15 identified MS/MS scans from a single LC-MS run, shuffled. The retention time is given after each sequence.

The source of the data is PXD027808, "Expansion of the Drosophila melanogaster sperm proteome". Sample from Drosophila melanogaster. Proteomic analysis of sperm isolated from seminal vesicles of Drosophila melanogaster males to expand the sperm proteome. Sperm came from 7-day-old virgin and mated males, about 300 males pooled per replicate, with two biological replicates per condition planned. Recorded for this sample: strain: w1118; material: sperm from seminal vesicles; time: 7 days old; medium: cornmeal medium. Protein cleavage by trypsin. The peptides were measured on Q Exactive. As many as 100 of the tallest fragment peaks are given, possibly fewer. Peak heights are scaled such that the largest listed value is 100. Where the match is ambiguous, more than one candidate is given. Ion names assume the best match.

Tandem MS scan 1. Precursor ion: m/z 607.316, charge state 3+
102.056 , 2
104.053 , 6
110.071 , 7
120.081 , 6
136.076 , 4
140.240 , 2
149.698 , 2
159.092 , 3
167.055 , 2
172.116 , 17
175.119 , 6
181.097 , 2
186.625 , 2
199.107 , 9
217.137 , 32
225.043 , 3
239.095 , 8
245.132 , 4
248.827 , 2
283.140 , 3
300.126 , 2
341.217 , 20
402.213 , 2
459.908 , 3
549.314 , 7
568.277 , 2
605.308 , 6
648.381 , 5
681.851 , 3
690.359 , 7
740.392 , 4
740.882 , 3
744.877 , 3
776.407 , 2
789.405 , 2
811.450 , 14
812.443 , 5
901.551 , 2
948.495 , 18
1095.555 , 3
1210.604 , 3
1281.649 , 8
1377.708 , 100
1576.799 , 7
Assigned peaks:
| m/z | ion |
|---|---|
| 104.053 | imm M |
| 110.071 | imm H |
| 120.081 | imm F |
| 136.076 | imm Y |
| 175.119 | y1 |
| 181.097 | int. PT-18 |
| 199.107 | int. PT |
| 217.137 | a2 |
| 245.132 | b2 |
| 283.140 | int. PAN |
| 549.314 | y4 |
| 605.308 | y9^2 |
| 648.381 | y5 |
| 811.450 | y6 |
| 948.495 | y7 |
| 1095.555 | y8 |
| 1377.708 | y11 |
Peptide call: MLPTPANFHYVFNLR 99%
Eluted at 80.7 min

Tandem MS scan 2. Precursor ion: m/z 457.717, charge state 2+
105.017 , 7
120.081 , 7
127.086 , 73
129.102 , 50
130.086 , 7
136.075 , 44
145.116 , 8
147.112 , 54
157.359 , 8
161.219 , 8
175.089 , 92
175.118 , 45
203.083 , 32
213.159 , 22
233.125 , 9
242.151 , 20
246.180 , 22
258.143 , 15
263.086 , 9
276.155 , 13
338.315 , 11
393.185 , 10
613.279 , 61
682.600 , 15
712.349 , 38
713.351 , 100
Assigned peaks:
| m/z | ion |
|---|---|
| 129.102 | y1-18 |
| 130.086 | y1-17 |
| 136.075 | imm Y |
| 147.112 | y1 |
| 175.089 | a2 |
| 203.083 | b2 |
| 258.143 | y2-18 |
| 276.155 | y2 |
| 613.279 | y5 |
| 712.349 | y6 |
Peptide call: AMVSSYEK 98%
Eluted at 33.8 min

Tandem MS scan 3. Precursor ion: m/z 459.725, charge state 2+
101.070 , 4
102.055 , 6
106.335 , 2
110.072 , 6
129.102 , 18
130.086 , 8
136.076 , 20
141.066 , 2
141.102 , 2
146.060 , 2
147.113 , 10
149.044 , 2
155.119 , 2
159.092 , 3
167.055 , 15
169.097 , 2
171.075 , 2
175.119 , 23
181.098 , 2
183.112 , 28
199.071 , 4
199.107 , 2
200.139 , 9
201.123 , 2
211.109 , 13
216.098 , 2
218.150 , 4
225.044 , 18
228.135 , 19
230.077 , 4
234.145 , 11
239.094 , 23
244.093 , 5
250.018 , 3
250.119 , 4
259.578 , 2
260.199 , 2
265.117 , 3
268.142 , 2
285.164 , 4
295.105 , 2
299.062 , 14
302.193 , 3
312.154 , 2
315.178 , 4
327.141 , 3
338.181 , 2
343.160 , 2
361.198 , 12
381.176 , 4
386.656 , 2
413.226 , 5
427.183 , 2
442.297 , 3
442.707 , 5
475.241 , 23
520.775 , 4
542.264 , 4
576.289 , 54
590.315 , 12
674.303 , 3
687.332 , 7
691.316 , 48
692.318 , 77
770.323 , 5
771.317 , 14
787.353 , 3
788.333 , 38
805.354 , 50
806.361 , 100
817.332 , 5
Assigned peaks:
| m/z | ion |
|---|---|
| 159.092 | imm W |
| 175.119 | y1 |
| 200.139 | a2 |
| 211.109 | b2-17 |
| 228.135 | b2 |
| 343.160 | b3 |
| 361.198 | y2 |
| 427.183 | b4-17 |
| 475.241 | y3 |
| 576.289 | y4 |
| 691.316 | y5 |
| 787.353 | y6-18 |
| 788.333 | y6-17 |
| 805.354 | y6 |
Peptide call: LNDTNWR 99%
Eluted at 39.8 min

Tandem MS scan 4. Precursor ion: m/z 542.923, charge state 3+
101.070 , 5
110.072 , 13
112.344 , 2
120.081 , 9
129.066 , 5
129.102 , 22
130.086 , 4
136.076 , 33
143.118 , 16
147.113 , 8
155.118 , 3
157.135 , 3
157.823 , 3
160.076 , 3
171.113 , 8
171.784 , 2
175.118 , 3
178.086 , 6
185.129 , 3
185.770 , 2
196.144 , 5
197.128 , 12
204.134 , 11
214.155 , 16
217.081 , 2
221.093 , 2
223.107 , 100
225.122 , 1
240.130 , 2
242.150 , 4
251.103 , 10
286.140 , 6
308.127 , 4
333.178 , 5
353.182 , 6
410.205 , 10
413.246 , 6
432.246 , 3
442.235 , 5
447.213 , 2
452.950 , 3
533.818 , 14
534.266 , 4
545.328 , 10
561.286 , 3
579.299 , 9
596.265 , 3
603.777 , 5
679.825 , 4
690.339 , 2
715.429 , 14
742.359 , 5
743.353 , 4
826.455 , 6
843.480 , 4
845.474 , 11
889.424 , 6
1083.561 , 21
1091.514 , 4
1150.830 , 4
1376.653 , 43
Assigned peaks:
| m/z | ion |
|---|---|
| 110.072 | imm H |
| 120.081 | imm F |
| 129.102 | y1-18 |
| 130.086 | y1-17 |
| 136.076 | imm Y |
| 143.118 | int. GL-28 |
| 147.113 | y1 |
| 171.113 | int. GL |
| 217.081 | int. DT |
| 221.093 | int. YG |
| 223.107 | a2 |
| 251.103 | b2 |
| 286.140 | int. GLD |
| 308.127 | b3 |
| 442.235 | y4 |
| 561.286 | y5-18 |
| 579.299 | y5 |
| 603.777 | y10^2 |
| 679.825 | y12-18^2 |
| 742.359 | y6 |
| 889.424 | y7 |
| 1091.514 | y9 |
| 1376.653 | y12 |
Peptide call: SYGLDTTFYHSAHK 99%
Apparently also in the isolation window: QIQGILVEGK (2+, m/z 542.82): y2 204.134, b2 242.150, y3 333.178, y4 432.246, y5 545.328, y7 715.429
Eluted at 54.5 min

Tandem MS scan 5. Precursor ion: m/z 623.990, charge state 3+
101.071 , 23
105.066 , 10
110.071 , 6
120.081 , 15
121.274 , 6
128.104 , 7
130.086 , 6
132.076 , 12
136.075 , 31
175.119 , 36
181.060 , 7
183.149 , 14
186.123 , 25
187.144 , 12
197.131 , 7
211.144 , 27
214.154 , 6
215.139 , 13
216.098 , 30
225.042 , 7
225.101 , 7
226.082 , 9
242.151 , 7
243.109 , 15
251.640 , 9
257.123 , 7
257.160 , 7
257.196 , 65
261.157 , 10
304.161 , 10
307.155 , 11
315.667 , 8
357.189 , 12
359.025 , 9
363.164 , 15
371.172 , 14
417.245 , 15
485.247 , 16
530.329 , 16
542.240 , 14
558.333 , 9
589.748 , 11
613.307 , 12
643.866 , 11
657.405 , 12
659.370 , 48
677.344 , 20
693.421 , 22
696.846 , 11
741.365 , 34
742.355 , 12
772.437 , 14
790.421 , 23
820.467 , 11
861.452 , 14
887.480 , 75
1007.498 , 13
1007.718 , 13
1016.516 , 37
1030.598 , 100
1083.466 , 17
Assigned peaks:
| m/z | ion |
|---|---|
| 101.071 | imm Q |
| 175.119 | y1 |
| 257.160 | y4-17^2 |
| 304.161 | y2 |
| 307.155 | b5^2 |
| 357.189 | b3 |
| 417.245 | y3 |
| 485.247 | b4 |
| 530.329 | y4 |
| 613.307 | b5 |
| 659.370 | y5 |
| 741.365 | b6 |
| 887.480 | y7 |
| 1016.516 | y8 |
Peptide call: RAEQQQLEDIELLER 90%
Eluted at 64.9 min

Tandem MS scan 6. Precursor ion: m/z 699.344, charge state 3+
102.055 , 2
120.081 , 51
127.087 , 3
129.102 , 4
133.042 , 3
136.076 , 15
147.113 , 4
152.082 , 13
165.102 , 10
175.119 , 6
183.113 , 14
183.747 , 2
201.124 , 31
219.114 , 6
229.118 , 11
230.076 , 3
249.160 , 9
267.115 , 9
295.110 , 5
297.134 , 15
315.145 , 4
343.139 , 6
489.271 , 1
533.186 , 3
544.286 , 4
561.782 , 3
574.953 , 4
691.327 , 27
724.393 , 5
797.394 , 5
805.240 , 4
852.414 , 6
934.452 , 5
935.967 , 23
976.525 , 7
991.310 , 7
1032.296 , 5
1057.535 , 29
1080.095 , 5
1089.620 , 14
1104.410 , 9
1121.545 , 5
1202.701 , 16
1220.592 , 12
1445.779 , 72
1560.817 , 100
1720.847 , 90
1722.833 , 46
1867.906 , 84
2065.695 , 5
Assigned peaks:
| m/z | ion |
|---|---|
| 102.055 | a1 |
| 120.081 | imm F |
| 133.042 | imm C(cam) |
| 136.076 | imm Y |
| 175.119 | y1 |
| 201.124 | a2 |
| 229.118 | b2 |
| 230.076 | int. DN |
| 544.286 | y5 |
| 852.414 | y14-17^2 |
| 934.452 | y15^2 |
| 976.525 | y8 |
| 1089.620 | y9 |
| 1202.701 | y10 |
| 1445.779 | y12 |
| 1560.817 | y13 |
| 1720.847 | y14 |
| 1867.906 | y15 |
Peptide call: EVFC(cam)DNEIIYLRPNTGR 99%
Eluted at 68.1 min

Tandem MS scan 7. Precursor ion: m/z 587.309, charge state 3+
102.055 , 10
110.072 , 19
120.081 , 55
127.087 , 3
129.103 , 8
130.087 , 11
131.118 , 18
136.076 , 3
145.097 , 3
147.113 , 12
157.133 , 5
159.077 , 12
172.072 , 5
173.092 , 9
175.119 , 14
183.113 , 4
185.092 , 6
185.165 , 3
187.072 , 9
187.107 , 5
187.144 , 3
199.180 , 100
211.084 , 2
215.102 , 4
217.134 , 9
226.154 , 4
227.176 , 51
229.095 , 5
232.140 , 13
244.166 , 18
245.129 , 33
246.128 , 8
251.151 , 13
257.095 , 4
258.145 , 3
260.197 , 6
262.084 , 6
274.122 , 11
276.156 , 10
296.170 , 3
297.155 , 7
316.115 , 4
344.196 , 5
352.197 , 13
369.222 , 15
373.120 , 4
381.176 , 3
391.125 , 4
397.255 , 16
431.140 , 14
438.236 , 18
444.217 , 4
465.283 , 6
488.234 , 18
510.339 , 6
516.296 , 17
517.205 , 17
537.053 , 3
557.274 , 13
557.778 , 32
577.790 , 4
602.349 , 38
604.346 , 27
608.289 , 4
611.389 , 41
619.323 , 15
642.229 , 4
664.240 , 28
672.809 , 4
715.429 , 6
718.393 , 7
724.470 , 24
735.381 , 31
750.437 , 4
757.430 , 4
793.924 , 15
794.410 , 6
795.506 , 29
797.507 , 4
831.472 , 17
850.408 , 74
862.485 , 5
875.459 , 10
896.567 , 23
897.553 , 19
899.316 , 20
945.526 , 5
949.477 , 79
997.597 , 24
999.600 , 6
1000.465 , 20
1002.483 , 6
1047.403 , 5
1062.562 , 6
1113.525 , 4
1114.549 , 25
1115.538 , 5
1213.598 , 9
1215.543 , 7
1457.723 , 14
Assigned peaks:
| m/z | ion |
|---|---|
| 102.055 | imm E |
| 110.072 | imm H |
| 129.103 | y1-18 |
| 130.087 | y1-17 |
| 147.113 | y1 |
| 246.128 | a2 |
| 260.197 | y2 |
| 274.122 | b2 |
| 352.197 | int. TLH |
| 373.120 | int. ENM(ox)-18 |
| 391.125 | int. ENM(ox) |
| 397.255 | y3 |
| 465.283 | int. ITLH |
| 510.339 | y4 |
| 517.205 | b4 |
| 611.389 | y5 |
| 664.240 | b5 |
| 724.470 | y6 |
| 735.381 | y13-17^2 |
| 795.506 | y7 |
| 896.567 | y8 |
| 997.597 | y9 |
Peptide call: LC(cam)ENM(ox)VTTAITLHLK 99%
Eluted at 64.8 min

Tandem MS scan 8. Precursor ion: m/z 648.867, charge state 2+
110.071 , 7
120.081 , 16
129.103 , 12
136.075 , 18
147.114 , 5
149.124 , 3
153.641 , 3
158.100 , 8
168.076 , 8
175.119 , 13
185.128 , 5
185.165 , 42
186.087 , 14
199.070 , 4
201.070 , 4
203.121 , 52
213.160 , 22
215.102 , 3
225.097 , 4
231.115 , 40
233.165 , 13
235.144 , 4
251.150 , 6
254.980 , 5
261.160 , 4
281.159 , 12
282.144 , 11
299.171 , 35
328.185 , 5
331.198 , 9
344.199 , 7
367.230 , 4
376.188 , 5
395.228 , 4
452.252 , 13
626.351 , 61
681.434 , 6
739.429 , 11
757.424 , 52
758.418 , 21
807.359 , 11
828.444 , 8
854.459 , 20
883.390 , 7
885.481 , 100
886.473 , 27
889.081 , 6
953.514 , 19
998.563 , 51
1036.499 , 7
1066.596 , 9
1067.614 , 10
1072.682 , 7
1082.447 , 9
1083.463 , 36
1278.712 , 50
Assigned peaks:
| m/z | ion |
|---|---|
| 129.103 | y1-18 |
| 147.114 | y1 |
| 203.121 | a2 |
| 231.115 | b2 |
| 328.185 | int. IVD |
| 331.198 | y3 |
| 344.199 | b3 |
| 626.351 | y6 |
| 739.429 | y7 |
| 854.459 | y8 |
| 953.514 | y9 |
| 1066.596 | y10 |
Peptide call: MVIVDLPPTPSK 99%
Eluted at 63.4 min

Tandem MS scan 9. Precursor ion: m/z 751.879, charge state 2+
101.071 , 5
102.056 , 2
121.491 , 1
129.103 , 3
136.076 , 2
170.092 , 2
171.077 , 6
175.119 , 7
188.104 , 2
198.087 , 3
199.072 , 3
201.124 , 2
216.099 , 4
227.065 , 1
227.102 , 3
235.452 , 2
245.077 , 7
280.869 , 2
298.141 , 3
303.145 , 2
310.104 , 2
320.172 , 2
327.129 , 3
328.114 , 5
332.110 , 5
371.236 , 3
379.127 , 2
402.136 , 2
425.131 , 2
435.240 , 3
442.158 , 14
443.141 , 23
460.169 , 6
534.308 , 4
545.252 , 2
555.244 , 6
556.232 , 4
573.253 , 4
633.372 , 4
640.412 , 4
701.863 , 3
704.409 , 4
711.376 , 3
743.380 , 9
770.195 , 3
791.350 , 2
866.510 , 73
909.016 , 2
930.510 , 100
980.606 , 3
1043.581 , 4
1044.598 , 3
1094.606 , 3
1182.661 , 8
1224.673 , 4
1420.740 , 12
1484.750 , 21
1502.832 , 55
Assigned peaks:
| m/z | ion |
|---|---|
| 101.071 | a1 |
| 102.056 | imm E |
| 175.119 | y1 |
| 188.104 | a2 |
| 198.087 | b2-18 |
| 199.072 | b2-17 |
| 216.099 | b2 |
| 227.065 | int. ED-18 |
| 227.102 | int. PE |
| 245.077 | int. ED |
| 298.141 | int. PEA |
| 327.129 | b3-18 |
| 328.114 | b3-17 |
| 332.110 | int. SED |
| 435.240 | y3 |
| 442.158 | b4-18 |
| 443.141 | b4-17 |
| 460.169 | b4 |
| 534.308 | y4 |
| 555.244 | b5-18 |
| 556.232 | b5-17 |
| 573.253 | b5 |
| 633.372 | y5 |
| 640.412 | y6-64 |
| 704.409 | y6 |
| 866.510 | y8-64 |
| 930.510 | y8 |
Peptide call: QSEDLPEAVVLM(ox)R 99%
Eluted at 62.8 min

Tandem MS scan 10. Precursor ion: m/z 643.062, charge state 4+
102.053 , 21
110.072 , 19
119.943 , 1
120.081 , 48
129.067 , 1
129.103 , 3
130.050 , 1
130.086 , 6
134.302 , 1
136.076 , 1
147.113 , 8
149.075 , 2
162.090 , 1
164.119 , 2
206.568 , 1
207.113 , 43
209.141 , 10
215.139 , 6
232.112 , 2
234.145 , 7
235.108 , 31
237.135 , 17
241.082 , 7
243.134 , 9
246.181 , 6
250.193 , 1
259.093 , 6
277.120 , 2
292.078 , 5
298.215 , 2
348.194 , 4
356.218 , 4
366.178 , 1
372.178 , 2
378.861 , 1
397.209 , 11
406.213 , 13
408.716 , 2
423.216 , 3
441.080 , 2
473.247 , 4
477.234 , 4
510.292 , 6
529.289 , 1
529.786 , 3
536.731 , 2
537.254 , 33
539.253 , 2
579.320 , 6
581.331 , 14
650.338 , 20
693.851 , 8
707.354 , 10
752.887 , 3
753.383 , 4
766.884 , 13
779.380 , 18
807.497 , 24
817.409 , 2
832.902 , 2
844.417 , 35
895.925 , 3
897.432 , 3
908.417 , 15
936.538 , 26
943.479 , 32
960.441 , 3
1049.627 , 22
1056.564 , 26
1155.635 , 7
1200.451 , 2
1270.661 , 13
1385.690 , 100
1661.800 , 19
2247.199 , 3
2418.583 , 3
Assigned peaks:
| m/z | ion |
|---|---|
| 110.072 | imm H |
| 120.081 | imm F |
| 129.103 | y1-18 |
| 130.086 | y1-17 |
| 147.113 | y1 |
| 209.141 | a2 |
| 215.139 | int. EI-28 |
| 237.135 | b2 |
| 241.082 | int. EE-18 |
| 243.134 | int. EI |
| 246.181 | y2 |
| 259.093 | int. EE |
| 277.120 | int. FE |
| 292.078 | int. MC(cam) |
| 366.178 | b3 |
| 372.178 | int. EEI |
| 406.213 | y3 |
| 537.254 | y4 |
| 650.338 | y5 |
| 707.354 | b6 |
| 766.884 | b13^2 |
| 779.380 | y6 |
| 844.417 | b7 |
| 895.925 | b15^2 |
| 908.417 | y7 |
| 943.479 | b8 |
| 960.441 | b16^2 |
| 1056.564 | b9 |
| 1155.635 | b10 |
| 1270.661 | b11 |
| 1385.690 | b12 |
| 1661.800 | b14 |
Peptide call: HVEPLMHVIVDDFEEEIMC(cam)VK 99%
Apparently also in the isolation window: SFLELIALYSK (2+, m/z 642.37): y2 234.145, b2 235.108, b3 348.194, y3 397.209, b4 477.234, y4 510.292, y5 581.331, y7 807.497, y8 936.538, y9 1049.627
Eluted at 96.7 min

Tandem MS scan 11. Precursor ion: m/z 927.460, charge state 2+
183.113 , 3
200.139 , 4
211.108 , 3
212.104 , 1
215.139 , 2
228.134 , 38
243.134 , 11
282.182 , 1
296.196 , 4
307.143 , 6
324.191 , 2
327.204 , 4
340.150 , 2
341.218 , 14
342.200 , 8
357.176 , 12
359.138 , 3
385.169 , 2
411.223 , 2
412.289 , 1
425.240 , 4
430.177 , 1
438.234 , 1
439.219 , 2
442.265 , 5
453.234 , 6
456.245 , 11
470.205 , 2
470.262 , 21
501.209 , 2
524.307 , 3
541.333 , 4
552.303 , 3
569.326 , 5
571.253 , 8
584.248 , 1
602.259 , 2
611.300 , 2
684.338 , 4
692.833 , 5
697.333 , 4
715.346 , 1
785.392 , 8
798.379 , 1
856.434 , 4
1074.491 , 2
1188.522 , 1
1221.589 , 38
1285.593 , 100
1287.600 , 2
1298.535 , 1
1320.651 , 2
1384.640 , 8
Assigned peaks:
| m/z | ion |
|---|---|
| 200.139 | a2 |
| 211.108 | b2-17 |
| 212.104 | int. PN |
| 215.139 | int. TI |
| 228.134 | b2 |
| 243.134 | int. LE |
| 307.143 | y2 |
| 324.191 | b3-17 |
| 341.218 | b3 |
| 342.200 | int. LEV |
| 357.176 | int. NLE |
| 359.138 | int. PNM(ox) |
| 430.177 | int. PNM(ox)A |
| 442.265 | a4 |
| 453.234 | b4-17 |
| 456.245 | int. NLEV |
| 470.205 | y3 |
| 470.262 | b4 |
| 501.209 | int. PNM(ox)AA |
| 541.333 | a5 |
| 552.303 | b5-17 |
| 569.326 | b5 |
| 571.253 | y4 |
| 602.259 | int. PNM(ox)AAT |
| 684.338 | y5 |
| 692.833 | y12^2 |
| 785.392 | y6 |
| 856.434 | y7 |
| 1074.491 | y9 |
| 1188.522 | y10 |
| 1221.589 | y11-64 |
| 1285.593 | y11 |
| 1384.640 | y12 |
Peptide call: LNLEVPNM(ox)AATITYC(cam)K 99%
Eluted at 65.1 min

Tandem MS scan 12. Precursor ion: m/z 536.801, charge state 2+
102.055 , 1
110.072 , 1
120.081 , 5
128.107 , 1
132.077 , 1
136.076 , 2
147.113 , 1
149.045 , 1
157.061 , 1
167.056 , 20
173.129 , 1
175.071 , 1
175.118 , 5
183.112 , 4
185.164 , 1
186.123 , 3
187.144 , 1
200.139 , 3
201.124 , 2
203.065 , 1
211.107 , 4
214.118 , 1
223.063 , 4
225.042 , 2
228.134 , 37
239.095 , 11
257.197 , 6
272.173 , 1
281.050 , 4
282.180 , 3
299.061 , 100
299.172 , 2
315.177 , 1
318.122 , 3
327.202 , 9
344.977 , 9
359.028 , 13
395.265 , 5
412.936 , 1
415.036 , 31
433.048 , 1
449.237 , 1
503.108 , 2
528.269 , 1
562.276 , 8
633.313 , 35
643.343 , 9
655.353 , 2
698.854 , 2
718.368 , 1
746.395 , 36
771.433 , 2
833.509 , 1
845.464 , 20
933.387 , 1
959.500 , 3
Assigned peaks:
| m/z | ion |
|---|---|
| 175.118 | y1 |
| 200.139 | a2 |
| 211.107 | b2-17 |
| 228.134 | b2 |
| 299.172 | int. LAN |
| 318.122 | y2-17 |
| 327.202 | b3 |
| 562.276 | y4 |
| 633.313 | y5 |
| 746.395 | y6 |
| 845.464 | y7 |
| 959.500 | y8 |
Peptide call: LNVLANIC(cam)R 99%
Eluted at 61.3 min

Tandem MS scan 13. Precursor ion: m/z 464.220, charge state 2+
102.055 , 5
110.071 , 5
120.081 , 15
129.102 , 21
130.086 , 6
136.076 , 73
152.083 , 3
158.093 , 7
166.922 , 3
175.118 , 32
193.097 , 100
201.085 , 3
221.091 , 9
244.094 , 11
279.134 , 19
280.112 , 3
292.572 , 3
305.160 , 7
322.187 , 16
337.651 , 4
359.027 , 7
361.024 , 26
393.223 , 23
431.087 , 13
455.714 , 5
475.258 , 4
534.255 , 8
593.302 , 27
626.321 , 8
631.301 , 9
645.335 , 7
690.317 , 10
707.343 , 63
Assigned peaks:
| m/z | ion |
|---|---|
| 102.055 | imm E |
| 120.081 | imm F |
| 136.076 | imm Y |
| 158.093 | y1-17 |
| 175.118 | y1 |
| 193.097 | a2 |
| 201.085 | int. EA |
| 221.091 | b2 |
| 244.094 | int. NE |
| 305.160 | y2-17 |
| 322.187 | y2 |
| 393.223 | y3 |
| 593.302 | y5 |
| 690.317 | y6-17 |
| 707.343 | y6 |
Peptide call: GYNEAAFR 99%
Eluted at 41.0 min

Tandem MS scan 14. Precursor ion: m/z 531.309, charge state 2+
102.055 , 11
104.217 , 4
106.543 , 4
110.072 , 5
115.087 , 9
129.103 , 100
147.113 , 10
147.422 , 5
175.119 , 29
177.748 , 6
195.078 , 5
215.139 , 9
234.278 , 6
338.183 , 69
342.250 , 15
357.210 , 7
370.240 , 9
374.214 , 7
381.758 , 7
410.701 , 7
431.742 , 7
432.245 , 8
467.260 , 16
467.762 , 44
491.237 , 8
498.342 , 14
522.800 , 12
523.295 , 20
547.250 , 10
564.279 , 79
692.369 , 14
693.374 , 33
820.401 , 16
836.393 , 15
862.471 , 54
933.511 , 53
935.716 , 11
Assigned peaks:
| m/z | ion |
|---|---|
| 102.055 | imm E |
| 175.119 | y1 |
| 338.183 | y2 |
| 342.250 | a4 |
| 370.240 | b4 |
| 431.742 | y7^2 |
| 467.260 | y8^2 |
| 498.342 | b5 |
| 522.800 | parent-17^2 |
| 547.250 | y4-17 |
| 564.279 | y4 |
| 692.369 | y5 |
| 862.471 | y7 |
| 933.511 | y8 |
Peptide call: KAGIKPEYR 99%
Eluted at 36.3 min

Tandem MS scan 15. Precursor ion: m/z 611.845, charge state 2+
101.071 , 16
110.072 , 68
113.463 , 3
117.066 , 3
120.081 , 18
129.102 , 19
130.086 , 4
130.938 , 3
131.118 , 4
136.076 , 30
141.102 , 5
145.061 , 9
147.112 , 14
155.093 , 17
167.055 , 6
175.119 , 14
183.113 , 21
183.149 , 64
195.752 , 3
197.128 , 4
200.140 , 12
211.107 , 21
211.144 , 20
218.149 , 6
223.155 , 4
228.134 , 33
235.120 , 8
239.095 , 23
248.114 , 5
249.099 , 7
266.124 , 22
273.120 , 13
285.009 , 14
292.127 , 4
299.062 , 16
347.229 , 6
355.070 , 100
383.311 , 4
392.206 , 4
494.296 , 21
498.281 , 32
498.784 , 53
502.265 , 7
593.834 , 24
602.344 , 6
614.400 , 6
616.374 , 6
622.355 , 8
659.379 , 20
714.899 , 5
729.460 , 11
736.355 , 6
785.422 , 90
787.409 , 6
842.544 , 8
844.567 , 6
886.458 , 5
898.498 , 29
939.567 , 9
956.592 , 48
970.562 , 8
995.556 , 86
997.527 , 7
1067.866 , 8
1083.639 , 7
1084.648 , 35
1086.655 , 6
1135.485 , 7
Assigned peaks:
| m/z | ion |
|---|---|
| 101.071 | imm Q |
| 120.081 | imm F |
| 129.102 | y1-18 |
| 130.086 | y1-17 |
| 136.076 | imm Y |
| 147.112 | y1 |
| 200.140 | a2 |
| 211.107 | b2-17 |
| 228.134 | b2 |
| 347.229 | y3 |
| 494.296 | y4 |
| 498.281 | y8^2 |
| 502.265 | int. PIYQ |
| 622.355 | y5 |
| 785.422 | y6 |
| 898.498 | y7 |
| 995.556 | y8 |
Peptide call: INPIYQFSLK 99%
Eluted at 71.5 min